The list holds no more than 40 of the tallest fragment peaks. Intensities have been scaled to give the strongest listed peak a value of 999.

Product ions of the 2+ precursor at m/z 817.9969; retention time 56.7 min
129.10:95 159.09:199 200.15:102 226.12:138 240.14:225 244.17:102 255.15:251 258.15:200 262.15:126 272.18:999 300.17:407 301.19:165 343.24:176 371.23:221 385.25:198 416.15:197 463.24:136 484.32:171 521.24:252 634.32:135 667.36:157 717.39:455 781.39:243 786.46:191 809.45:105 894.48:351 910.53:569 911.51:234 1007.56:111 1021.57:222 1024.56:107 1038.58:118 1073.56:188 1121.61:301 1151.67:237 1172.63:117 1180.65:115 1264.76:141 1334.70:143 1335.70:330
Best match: VSAILLQPFLTHAPK [strong]
Calculated mass: 1633.9556 Da; Cleavages seen: 6 of 14; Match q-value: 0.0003; Source protein: Methionine--tRNA ligase (metG, A0AAW9JS14); Position in protein: 467-481; Observed mass: 1633.979 Da
Peak identities: 244.17 y2, 910.53 y8, 1038.58 y9, 1151.67 y10, 1264.76 y11, 258.15 b3, 371.23 b4, 484.32 b5, 129.10 y1-H2O, 1021.57 y9-NH3, 240.14 b3-H2O, 343.24 a4, 385.25 internal-SAIL, 667.36 internal-PFLTHA

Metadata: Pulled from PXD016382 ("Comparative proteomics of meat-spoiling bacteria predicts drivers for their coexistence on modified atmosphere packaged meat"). Recorded for this sample: material: bacterial cells; medium: meat simulation medium; time: exponential growth phase. Protease used: trypsin. The instrument in this experiment was Q Exactive HF-X; ions were fragmented by HCD.